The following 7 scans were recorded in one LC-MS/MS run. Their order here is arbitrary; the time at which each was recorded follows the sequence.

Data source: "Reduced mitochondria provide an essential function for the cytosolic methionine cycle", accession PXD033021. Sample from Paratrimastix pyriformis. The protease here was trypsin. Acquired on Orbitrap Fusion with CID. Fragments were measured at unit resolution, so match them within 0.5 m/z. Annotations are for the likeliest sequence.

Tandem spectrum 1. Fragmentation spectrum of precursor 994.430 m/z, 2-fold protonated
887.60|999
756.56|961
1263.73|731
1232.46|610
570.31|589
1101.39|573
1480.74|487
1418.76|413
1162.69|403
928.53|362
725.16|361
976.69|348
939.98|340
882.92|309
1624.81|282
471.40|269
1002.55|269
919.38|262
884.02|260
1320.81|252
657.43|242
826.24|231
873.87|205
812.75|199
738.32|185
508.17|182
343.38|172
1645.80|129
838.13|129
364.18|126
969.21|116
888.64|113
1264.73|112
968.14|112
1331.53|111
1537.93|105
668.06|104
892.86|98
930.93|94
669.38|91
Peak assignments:
m/z 364.18: y3+ +C[Carbamidomethyl]AN
m/z 508.17: y5+ +GS
m/z 725.16: y7+ +GC[Carbamidomethyl]
m/z 826.24: y8+ +T
m/z 1101.39: y10+ +DC[Carbamidomethyl]
m/z 1232.46: y11+ +M
m/z 1331.53: y12+ +V
m/z 1418.76: y13+ +S
m/z 1645.80: y15+ +QV
m/z 343.38: b1+ +[TMT6plex]-I
m/z 471.40: b2+ +Q
m/z 570.31: b3+ +V
m/z 657.43: b4+ +S
m/z 756.56: b5+ +V
m/z 887.60: b6+ +M
m/z 1002.55: b7+ +D
m/z 1162.69: b8+ +C[Carbamidomethyl]
m/z 1263.73: b9+ +T
m/z 1320.81: b10+ +G
m/z 1480.74: b11+ +C[Carbamidomethyl]
m/z 1624.81: b13+ +GS
m/z 888.64: b6+ M+1
m/z 1264.73: b9+ M+1
Suggested sequence: [TMT6plex]-IQVSVMDC[Carbamidomethyl]TGC[Carbamidomethyl]GSC[Carbamidomethyl]AN [0.99]
RT: 109.4 min

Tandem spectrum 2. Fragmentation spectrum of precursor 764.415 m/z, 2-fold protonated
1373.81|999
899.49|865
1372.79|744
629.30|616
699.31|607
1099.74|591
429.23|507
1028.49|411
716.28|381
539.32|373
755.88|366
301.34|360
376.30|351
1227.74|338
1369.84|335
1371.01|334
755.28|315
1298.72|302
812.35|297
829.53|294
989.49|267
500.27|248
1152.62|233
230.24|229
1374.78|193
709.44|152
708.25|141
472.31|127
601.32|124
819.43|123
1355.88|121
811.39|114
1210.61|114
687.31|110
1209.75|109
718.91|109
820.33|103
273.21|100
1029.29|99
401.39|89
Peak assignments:
m/z 376.30: y1+ +K[TMT6plex]
m/z 539.32: y2+ +Y
m/z 699.31: y3+ +C[Carbamidomethyl]
m/z 812.35: y4+ +L
m/z 899.49: y5+ +S
m/z 1028.49: y6+ +E
m/z 1099.74: y7+ +A
m/z 1227.74: y8+ +Q
m/z 301.34: b1+ +[TMT6plex]-A
m/z 429.23: b2+ +Q
m/z 500.27: b3+ +A
m/z 629.30: b4+ +E
m/z 716.28: b5+ +S
m/z 829.53: b6+ +L
m/z 989.49: b7+ +C[Carbamidomethyl]
m/z 1152.62: b8+ +Y
m/z 1210.61: y8-NH3+
m/z 811.39: b6-H2O+
m/z 273.21: a1+
m/z 401.39: a2+
m/z 472.31: a3+
m/z 601.32: a4+
m/z 755.88: prec-H2O++
Suggested sequence: [TMT6plex]-AQAESLC[Carbamidomethyl]YK[TMT6plex] [0.99]
RT: 70.7 min

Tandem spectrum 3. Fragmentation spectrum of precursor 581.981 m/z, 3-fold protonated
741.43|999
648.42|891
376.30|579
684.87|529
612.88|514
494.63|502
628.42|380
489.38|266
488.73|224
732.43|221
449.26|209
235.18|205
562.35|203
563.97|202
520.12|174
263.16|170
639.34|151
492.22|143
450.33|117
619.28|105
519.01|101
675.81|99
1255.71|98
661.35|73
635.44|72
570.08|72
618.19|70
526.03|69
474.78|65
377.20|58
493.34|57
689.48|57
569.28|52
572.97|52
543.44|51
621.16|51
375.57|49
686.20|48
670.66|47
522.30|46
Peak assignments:
m/z 376.30: y1+ +K[TMT6plex]
m/z 489.38: y2+ +L
m/z 689.48: y4+ +AE
m/z 519.01: y7++ +HPI
m/z 562.35: y8++ +S
m/z 375.57: y8+++
m/z 612.88: y9++ +T
m/z 648.42: y10++ +A
m/z 741.43: y11++ +W
m/z 494.63: y11+++
m/z 263.16: b2+ +DF
m/z 449.26: b3+ +W
m/z 520.12: b4+ +A
m/z 621.16: b5+ +T
m/z 563.97: b10++
m/z 1255.71: b11+ +E
m/z 628.42: b11++
m/z 684.87: b12++ +L
m/z 639.34: y10-H2O++
m/z 732.43: y11-H2O++
m/z 619.28: b11-H2O++
m/z 675.81: b12-H2O++
m/z 235.18: a2+
m/z 492.22: a4+
m/z 377.20: y1+ M+1
Suggested sequence: DFWATSHPIAELK[TMT6plex] [0.99]
RT: 106.8 min

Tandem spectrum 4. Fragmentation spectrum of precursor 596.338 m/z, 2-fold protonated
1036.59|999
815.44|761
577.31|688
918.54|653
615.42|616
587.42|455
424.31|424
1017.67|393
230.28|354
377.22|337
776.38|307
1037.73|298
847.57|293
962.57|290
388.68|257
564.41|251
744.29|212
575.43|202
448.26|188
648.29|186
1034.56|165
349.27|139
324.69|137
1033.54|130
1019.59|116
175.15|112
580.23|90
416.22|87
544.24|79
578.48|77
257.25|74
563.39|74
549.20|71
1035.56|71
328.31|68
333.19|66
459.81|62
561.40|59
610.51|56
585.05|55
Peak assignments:
m/z 175.15: y1+ +R
m/z 416.22: y4+ +AAV
m/z 544.24: y5+ +Q
m/z 615.42: y6+ +A
m/z 744.29: y7+ +E
m/z 815.44: y8+ +A
m/z 377.22: b1+ +[TMT6plex]-F
m/z 448.26: b2+ +A
m/z 577.31: b3+ +E
m/z 648.29: b4+ +A
m/z 776.38: b5+ +Q
m/z 847.57: b6+ +A
m/z 918.54: b7+ +A
m/z 1017.67: b8+ +V
m/z 257.25: y2-NH3+
m/z 328.31: y3-NH3+
m/z 349.27: a1+
m/z 549.20: a3+
m/z 587.42: prec-H2O++
m/z 578.48: b3+ M+1
Suggested sequence: [TMT6plex]-FAEAQAAVR [0.99]
RT: 66.6 min

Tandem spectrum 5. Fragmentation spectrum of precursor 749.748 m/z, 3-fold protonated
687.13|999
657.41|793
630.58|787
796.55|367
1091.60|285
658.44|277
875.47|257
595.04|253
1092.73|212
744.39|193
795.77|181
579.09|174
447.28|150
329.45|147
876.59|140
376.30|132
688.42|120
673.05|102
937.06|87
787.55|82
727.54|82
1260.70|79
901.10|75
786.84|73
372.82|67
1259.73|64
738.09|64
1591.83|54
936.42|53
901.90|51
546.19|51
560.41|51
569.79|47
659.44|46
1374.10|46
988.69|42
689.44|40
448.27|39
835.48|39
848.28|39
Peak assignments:
m/z 376.30: y1+ +K[TMT6plex]
m/z 447.28: y2+ +A
m/z 560.41: y3+ +L
m/z 657.41: y4+ +P
m/z 329.45: y4++
m/z 744.39: y5+ +S
m/z 372.82: y5++
m/z 875.47: y6+ +M
m/z 988.69: y7+ +I
m/z 579.09: y9++ +PA
m/z 688.42: b4+
m/z 848.28: b5+ +C[Carbamidomethyl]
m/z 1091.60: b7+ +DQ
m/z 595.04: b8++ +P
m/z 1259.73: b9+ +A
m/z 630.58: b9++
m/z 687.13: b10++ +I
m/z 795.77: b12++ +MS
m/z 901.10: b14++ +PL
m/z 936.42: b15++ +A
m/z 569.79: y9-H2O++
m/z 786.84: b12-H2O++
m/z 835.48: b13-H2O++
m/z 448.27: y2+ M+1
m/z 658.44: y4+ M+1
m/z 689.44: b4+ M+1
m/z 876.59: y6+ M+1
m/z 1092.73: b7+ M+1
Suggested sequence: [TMT6plex]-PTFIC[Carbamidomethyl]DQPAIMSPLAK[TMT6plex] [0.99]
RT: 134.2 min

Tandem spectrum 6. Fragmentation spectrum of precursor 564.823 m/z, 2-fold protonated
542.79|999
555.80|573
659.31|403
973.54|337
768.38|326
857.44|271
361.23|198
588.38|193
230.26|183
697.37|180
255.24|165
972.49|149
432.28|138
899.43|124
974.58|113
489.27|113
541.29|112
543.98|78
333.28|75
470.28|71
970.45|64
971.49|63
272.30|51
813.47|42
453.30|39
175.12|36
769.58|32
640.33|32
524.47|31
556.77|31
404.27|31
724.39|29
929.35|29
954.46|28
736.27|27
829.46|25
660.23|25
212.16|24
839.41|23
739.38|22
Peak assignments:
m/z 175.12: y1+ +R
m/z 272.30: y2+ +P
m/z 470.28: y4+ +PT
m/z 541.29: y5+ +A
m/z 640.33: y6+ +V
m/z 697.37: y7+ +G
m/z 768.38: y8+ +A
m/z 361.23: b1+ +[TMT6plex]-M
m/z 432.28: b2+ +A
m/z 489.27: b3+ +G
m/z 588.38: b4+ +V
m/z 659.31: b5+ +A
m/z 857.44: b7+ +PT
m/z 954.46: b8+ +P
m/z 453.30: y4-NH3+
m/z 739.38: b6-NH3+
m/z 839.41: b7-H2O+
m/z 333.28: a1+
m/z 404.27: a2+
m/z 829.46: a7+
m/z 555.80: prec-H2O++
m/z 660.23: b5+ M+1
m/z 769.58: y8+ M+1
Suggested sequence: [TMT6plex]-MAGVAPTPR [0.99]
RT: 60.3 min

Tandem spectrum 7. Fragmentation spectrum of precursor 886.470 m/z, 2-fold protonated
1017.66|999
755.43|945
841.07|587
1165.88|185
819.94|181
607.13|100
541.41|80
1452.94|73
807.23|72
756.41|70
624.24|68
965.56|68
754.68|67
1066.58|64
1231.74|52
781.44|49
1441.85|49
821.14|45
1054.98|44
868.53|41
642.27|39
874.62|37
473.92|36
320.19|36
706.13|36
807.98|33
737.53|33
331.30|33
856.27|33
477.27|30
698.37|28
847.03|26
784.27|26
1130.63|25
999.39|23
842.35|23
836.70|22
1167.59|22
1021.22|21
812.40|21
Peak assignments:
m/z 320.19: y2+ +WD
m/z 607.13: y5+ +DGD
m/z 706.13: y6+ +V
m/z 807.23: y7+ +T
m/z 1017.66: y9+ +PL
m/z 1130.63: y10+ +I
m/z 1231.74: y11+ +T
m/z 1441.85: y13+ +PL
m/z 331.30: b1+ +[TMT6plex]-T
m/z 541.41: b3+ +PL
m/z 642.27: b4+ +T
m/z 755.43: b5+ +I
m/z 965.56: b7+ +PL
m/z 1066.58: b8+ +T
m/z 1165.88: b9+ +V
m/z 1452.94: b12+ +DGD
m/z 999.39: y9-H2O+
m/z 624.24: b4-H2O+
m/z 737.53: b5-H2O+
m/z 756.41: b5+ M+1
Suggested sequence: [TMT6plex]-TPLTIPLTVDGDWD [0.99]
RT: 170.6 min